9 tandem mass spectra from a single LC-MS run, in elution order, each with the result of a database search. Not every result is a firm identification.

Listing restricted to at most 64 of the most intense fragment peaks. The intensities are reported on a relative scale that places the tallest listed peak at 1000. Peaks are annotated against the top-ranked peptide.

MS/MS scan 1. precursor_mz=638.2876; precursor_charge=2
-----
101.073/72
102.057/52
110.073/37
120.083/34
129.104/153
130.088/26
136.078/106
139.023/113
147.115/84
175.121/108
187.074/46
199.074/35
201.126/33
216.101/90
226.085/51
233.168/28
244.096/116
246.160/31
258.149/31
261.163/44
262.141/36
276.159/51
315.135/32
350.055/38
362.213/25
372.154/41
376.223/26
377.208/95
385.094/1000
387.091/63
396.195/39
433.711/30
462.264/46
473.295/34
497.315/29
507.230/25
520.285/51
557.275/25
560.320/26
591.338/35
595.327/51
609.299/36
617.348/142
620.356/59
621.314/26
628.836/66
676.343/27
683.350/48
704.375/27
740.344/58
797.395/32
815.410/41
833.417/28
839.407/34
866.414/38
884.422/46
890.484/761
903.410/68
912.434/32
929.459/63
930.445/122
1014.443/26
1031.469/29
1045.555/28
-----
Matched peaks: 147.115 is y(1)+ +K, 262.141 is y(2)+ +D, 462.264 is y(4)+ +SL, 609.299 is y(5)+ +M(ox), 740.344 is y(6)+ +M, 903.410 is y(7)+ +Y, 1031.469 is y(8)+ +Q, 244.096 is b(2)+ +NE, 372.154 is b(3)+ +Q, 129.104 is y(1)-H2O+, 130.088 is y(1)-NH3+, 676.343 is y(6)-CH4SO+, 839.407 is y(7)-CH4SO+, 1014.443 is y(8)-NH3+, 507.230 is y(8)-H2O++, 226.085 is b(2)-H2O+, 216.101 is a(2)+, 101.073 is immonium Q, 102.057 is immonium E, 136.078 is immonium Y
Suggested sequence: NEQYMM(ox)SLDK with an M+1 precursor (0.90); alternatively NEQYM(ox)MSLDK with an M+1 precursor (0.05)
Localization is not certain.
Formula: C52H83N13O20S2
Explained intensity: 24%
Protein: DUF1129 family protein (RAK27_13035, A0AAW9K756)
Observed mass: 1274.561 Da (M+1 peak)

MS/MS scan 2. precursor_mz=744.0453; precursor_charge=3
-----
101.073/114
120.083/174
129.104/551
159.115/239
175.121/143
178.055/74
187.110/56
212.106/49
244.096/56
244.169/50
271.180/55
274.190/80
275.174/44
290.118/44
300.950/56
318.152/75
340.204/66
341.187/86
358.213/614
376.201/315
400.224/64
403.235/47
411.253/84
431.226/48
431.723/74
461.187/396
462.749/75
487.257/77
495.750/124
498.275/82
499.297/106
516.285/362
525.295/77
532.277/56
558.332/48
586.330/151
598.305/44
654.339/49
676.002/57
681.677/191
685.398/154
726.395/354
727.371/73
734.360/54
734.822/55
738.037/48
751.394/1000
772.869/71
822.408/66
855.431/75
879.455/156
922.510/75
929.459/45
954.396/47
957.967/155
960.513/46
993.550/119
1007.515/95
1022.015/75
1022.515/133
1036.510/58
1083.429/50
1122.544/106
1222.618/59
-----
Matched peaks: 175.121 is y(1)+ +R, 274.190 is y(2)+ +V, 411.253 is y(3)+ +H, 525.295 is y(4)+ +N, 654.339 is y(5)+ +E, 751.394 is y(6)+ +P, 376.201 is y(6)++, 879.455 is y(7)+ +Q, 1007.515 is y(8)+ +Q, 1122.544 is y(9)+ +D, 772.869 is y(13)++, 822.408 is y(14)++ +V, 929.459 is y(16)++ +DV, 957.967 is y(17)++ +G, 1022.015 is y(18)++ +K, 681.677 is y(18)+++, 187.110 is b(2)+ +SV, 487.257 is b(5)+ +KGD, 586.330 is b(6)+ +V, 685.398 is b(7)+ +V, 960.513 is b(10)+ +SST, 1222.618 is b(12)+ +FD, 734.360 is y(6)-NH3+, 431.226 is y(7)-H2O++, 431.723 is y(7)-NH3++, 495.750 is y(8)-NH3++, 159.115 is a(2)+, 558.332 is a(6)+, 738.037 is p-NH3+++, 244.096 is int. DQ, 400.224 is int. VKGD, 101.073 is immonium Q, 120.083 is immonium F, 1022.515 is y(18)++ iso1
Suggested sequence: SVKGDVVSSTFDQQPENHVR with an M+1 precursor (0.99)
Formula: C94H149N29O34
Explained intensity: 53%
Protein: Transcription termination factor Rho (rho, A0AAW9JQD7)
Observed mass: 2229.114 Da (M+1 peak)

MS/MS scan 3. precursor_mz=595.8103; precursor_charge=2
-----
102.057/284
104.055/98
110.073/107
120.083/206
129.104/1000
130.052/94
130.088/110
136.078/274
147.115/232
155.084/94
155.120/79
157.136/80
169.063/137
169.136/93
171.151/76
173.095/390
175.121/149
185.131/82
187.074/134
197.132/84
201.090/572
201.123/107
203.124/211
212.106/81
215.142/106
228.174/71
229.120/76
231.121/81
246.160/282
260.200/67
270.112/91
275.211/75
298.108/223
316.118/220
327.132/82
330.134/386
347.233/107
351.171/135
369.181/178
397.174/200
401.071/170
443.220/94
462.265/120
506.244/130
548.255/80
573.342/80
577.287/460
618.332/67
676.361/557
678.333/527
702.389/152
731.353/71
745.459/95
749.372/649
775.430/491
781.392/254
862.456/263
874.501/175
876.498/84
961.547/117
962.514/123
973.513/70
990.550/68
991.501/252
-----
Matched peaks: 147.115 is y(1)+ +K, 260.200 is y(2)+ +L, 347.233 is y(3)+ +S, 462.265 is y(4)+ +D, 577.287 is y(5)+ +D, 676.361 is y(6)+ +V, 775.430 is y(7)+ +V, 874.501 is y(8)+ +V, 187.074 is b(2)+ +EG, 316.118 is b(3)+ +E, 129.104 is y(1)-H2O+, 130.088 is y(1)-NH3+, 169.063 is b(2)-H2O+, 298.108 is b(3)-H2O+, 397.174 is b(4)-H2O+, 102.057 is a(1)+, 330.134 is int. VDD
Suggested sequence: EGEVVVDDSLK with an M+1 precursor (0.99)
Formula: C50H84N12O21
Explained intensity: 40%
Protein: Putative hemin transport system permease protein HrtB (RAK27_12805, A0AAW9K1C8)
Observed mass: 1189.606 Da (M+1 peak)

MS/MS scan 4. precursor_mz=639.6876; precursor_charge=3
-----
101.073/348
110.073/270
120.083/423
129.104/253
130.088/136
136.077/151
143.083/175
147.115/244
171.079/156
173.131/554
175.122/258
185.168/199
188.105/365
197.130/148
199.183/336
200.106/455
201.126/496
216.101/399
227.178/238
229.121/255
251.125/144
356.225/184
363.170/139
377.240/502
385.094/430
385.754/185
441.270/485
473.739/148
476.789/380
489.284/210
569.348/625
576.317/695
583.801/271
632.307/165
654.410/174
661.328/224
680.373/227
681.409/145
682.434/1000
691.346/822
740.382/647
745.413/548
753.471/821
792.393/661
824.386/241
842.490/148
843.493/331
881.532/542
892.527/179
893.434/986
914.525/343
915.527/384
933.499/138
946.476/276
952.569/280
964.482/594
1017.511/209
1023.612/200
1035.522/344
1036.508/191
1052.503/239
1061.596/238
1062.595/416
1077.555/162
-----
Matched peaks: 175.122 is y(1)+ +R, 489.284 is y(4)+ +SIN, 576.317 is y(5)+ +S, 691.346 is y(6)+ +D, 792.393 is y(7)+ +T, 964.482 is y(9)+ +AT, 1035.522 is y(10)+ +A, 569.348 is b(5)+, 682.434 is b(6)+ +L, 753.471 is b(7)+ +A, 377.240 is b(7)++, 881.532 is b(8)+ +Q, 441.270 is b(8)++, 952.569 is b(9)+ +A, 476.789 is b(9)++, 1023.612 is b(10)+ +A, 946.476 is y(9)-H2O+, 473.739 is y(9)-H2O++, 1017.511 is y(10)-H2O+, 120.083 is b(2)-NH3++, 143.083 is int. AA, 173.131 is int. SI-CO, 200.106 is int. AQ, 201.126 is int. SI, 101.073 is immonium Q
Suggested sequence: VRDVVLAQAATTDSSINR with an M+1 precursor (0.99)
Formula: C79H138N26O29
Explained intensity: 52%
Protein: Purine nucleoside phosphorylase DeoD-type (deoD, A0AAW9K0Y2)
Observed mass: 1916.041 Da (M+1 peak)

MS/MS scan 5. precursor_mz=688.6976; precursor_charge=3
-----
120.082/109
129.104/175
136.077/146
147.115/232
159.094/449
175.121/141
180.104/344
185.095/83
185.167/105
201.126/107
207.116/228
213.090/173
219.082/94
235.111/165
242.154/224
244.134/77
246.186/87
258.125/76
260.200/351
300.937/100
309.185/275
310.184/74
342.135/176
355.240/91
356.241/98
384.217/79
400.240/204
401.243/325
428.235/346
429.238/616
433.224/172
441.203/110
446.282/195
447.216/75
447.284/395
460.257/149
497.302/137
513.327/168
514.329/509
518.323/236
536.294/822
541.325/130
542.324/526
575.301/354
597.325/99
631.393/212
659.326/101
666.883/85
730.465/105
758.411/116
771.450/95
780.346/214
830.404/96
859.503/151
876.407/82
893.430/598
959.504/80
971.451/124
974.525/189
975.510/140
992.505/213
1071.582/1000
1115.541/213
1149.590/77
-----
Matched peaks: 147.115 is y(1)+ +K, 246.186 is y(2)+ +V, 859.503 is y(8)+, 974.525 is y(9)+ +D, 1071.582 is y(10)+ +P, 536.294 is y(10)++, 235.111 is b(2)+ +AY, 780.346 is b(7)+, 893.430 is b(8)+ +L, 447.216 is b(8)++, 992.505 is b(9)+ +V, 129.104 is y(1)-H2O+, 876.407 is b(8)-NH3+, 207.116 is a(2)+, 342.135 is int. PDE, 441.203 is int. VPDE, 136.077 is immonium Y
Suggested sequence: AYMDKGNLVPDEVTNGIVK with an M+1 precursor (0.90)
Formula: C90H147N23O30S
Explained intensity: 34%
Protein: Adenylate kinase (adk, A0AAW9JXV1)
Observed mass: 2063.071 Da (M+1 peak)

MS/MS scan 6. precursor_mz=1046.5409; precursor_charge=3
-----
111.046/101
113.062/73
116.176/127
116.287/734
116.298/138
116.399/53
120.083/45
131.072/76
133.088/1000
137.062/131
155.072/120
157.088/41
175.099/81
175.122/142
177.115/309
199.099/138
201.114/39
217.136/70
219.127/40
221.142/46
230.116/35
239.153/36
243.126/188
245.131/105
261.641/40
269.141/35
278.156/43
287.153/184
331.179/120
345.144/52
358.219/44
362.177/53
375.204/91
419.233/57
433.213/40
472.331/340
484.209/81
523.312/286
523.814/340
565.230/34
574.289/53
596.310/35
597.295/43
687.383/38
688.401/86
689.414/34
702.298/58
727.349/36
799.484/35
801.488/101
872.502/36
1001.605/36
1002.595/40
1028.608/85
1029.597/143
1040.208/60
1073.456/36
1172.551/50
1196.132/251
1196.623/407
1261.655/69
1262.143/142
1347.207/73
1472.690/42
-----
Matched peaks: none made
Suggested sequence: unassigned
Observed mass: 3136.601 Da

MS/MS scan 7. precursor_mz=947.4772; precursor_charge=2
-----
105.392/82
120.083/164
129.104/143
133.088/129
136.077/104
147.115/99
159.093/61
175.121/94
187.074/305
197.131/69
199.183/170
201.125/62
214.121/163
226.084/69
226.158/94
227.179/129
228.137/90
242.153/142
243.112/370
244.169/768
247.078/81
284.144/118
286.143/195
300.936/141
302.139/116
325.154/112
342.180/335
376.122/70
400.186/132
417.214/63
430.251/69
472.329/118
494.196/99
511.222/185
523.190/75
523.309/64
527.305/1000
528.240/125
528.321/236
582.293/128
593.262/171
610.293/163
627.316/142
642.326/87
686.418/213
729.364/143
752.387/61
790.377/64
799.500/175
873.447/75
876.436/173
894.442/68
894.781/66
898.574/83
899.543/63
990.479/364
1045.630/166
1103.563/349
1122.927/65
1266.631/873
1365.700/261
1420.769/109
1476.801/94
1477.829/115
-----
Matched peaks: 147.115 is y(1)+ +K, 244.169 is y(2)+ +P, 430.251 is y(3)+ +W, 527.305 is y(4)+ +P, 642.326 is y(5)+ +D, 729.364 is y(6)+ +S, 876.436 is y(7)+ +F, 990.479 is y(8)+ +N, 1103.563 is y(9)+ +L, 1266.631 is y(10)+ +Y, 1365.700 is y(11)+ +V, 187.074 is b(2)+ +GE, 286.143 is b(3)+ +V, 400.186 is b(4)+ +N, 627.316 is b(6)+ +QV, 790.377 is b(7)+ +Y, 129.104 is y(1)-H2O+, 226.158 is y(2)-H2O+, 511.222 is b(5)-NH3+, 610.293 is b(6)-NH3+, 214.121 is int. VN, 228.137 is int. QV, 243.112 is int. NQ, 284.144 is int. PW, 342.180 is int. VNQ, 120.083 is immonium F, 136.077 is immonium Y, 159.093 is immonium W
Suggested sequence: GEVNQVYLNFSDPWPK with an M+1 precursor (0.99)
Formula: C88H125N21O26
Explained intensity: 64%
Protein: tRNA (guanine-N(7)-)-methyltransferase (trmB, A0AAW9JZK3)
Observed mass: 1892.940 Da (M+1 peak)

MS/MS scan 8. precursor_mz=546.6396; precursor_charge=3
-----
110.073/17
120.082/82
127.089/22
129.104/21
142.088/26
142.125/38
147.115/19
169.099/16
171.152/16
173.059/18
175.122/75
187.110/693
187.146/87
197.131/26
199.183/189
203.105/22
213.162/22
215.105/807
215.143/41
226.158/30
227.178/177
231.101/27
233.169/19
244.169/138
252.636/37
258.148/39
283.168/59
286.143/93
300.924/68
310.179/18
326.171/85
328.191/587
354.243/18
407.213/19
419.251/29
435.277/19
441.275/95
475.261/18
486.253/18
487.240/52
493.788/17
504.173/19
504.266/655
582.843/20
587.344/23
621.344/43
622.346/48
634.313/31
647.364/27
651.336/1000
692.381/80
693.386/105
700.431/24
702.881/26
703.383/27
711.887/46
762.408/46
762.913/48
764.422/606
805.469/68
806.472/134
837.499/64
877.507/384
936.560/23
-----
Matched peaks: 147.115 is y(1)+ +K, 244.169 is y(2)+ +P, 187.110 is y(3)++ +E, 587.344 is y(5)+ +LT, 700.431 is y(6)+ +I, 837.499 is y(7)+ +H, 419.251 is y(7)++, 936.560 is y(8)+ +V, 582.843 is y(10)++ +DL, 647.364 is y(11)++ +E, 711.887 is y(12)++ +E, 762.408 is y(13)++ +T, 215.143 is b(2)+ +LT, 129.104 is y(1)-H2O+, 226.158 is y(2)-H2O+, 702.881 is y(12)-H2O++, 197.131 is b(2)-H2O+, 326.171 is b(3)-H2O+, 187.146 is a(2)+, 110.073 is immonium H, 703.383 is y(12)-H2O++ iso1, 762.913 is y(13)++ iso1
Suggested sequence: LTEEDLVHILTEPK with an M+1 precursor (0.99)
Formula: C73H121N17O25
Explained intensity: 21%
Protein: ATP-dependent Clp protease ATP-binding subunit ClpX (clpX, A0AAW9K002)
Observed mass: 1636.897 Da (M+1 peak)

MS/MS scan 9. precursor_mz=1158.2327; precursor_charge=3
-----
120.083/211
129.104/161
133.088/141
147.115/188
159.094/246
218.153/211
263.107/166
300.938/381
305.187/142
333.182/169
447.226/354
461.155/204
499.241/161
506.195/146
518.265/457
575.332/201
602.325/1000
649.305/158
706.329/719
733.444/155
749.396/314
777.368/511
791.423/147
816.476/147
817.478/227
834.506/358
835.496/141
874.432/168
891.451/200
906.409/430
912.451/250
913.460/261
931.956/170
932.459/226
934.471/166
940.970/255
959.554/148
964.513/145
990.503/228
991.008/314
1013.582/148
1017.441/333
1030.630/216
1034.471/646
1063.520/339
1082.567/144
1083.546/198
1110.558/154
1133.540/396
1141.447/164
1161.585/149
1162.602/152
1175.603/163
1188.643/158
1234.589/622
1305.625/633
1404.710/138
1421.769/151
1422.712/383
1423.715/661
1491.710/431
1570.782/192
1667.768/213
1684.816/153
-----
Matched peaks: 147.115 is y(1)+ +K, 218.153 is y(2)+ +A, 333.182 is y(3)+ +D, 447.226 is y(4)+ +N, 518.265 is y(5)+ +A, 649.305 is y(6)+ +M, 706.329 is y(7)+ +G, 777.368 is y(8)+ +A, 906.409 is y(9)+ +E, 1034.471 is y(10)+ +Q, 1133.540 is y(11)+ +V, 1234.589 is y(12)+ +T, 1305.625 is y(13)+ +A, 1491.710 is y(14)+ +W, 733.444 is b(7)+, 940.970 is b(18)++, 990.503 is b(19)++ +V, 1083.546 is b(20)++ +W, 129.104 is y(1)-H2O+, 1017.441 is y(10)-NH3+, 816.476 is b(8)-H2O+, 1013.582 is b(10)-NH3+, 931.956 is b(18)-H2O++, 932.459 is b(18)-NH3++, 1110.558 is b(21)-NH3++, 263.107 is int. FD, 461.155 is int. SEED, 120.083 is immonium F, 159.094 is immonium W, 817.478 is b(8)-H2O+ iso1, 991.008 is b(19)++ iso1
Suggested sequence: QLGIHIATPVFDGASEEDVWATVQEAGMANDAK with an M+2 precursor (0.90)
Formula: C151H232N40O52S
Explained intensity: 55%
Protein: DNA-directed RNA polymerase subunit beta (rpoB, A0AAW9JRT0)
Observed mass: 3471.676 Da (M+2 peak)

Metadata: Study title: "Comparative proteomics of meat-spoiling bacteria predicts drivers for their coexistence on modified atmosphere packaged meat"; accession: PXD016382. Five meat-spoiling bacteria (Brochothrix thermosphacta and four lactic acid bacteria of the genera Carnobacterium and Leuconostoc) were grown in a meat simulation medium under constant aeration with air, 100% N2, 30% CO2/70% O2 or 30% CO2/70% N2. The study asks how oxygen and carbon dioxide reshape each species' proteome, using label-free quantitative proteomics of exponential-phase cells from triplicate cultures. Conditions of this sample: material: bacterial cells; medium: meat simulation medium; time: exponential growth phase. The sample was digested using trypsin. Run on Q Exactive HF-X, fragmented with HCD.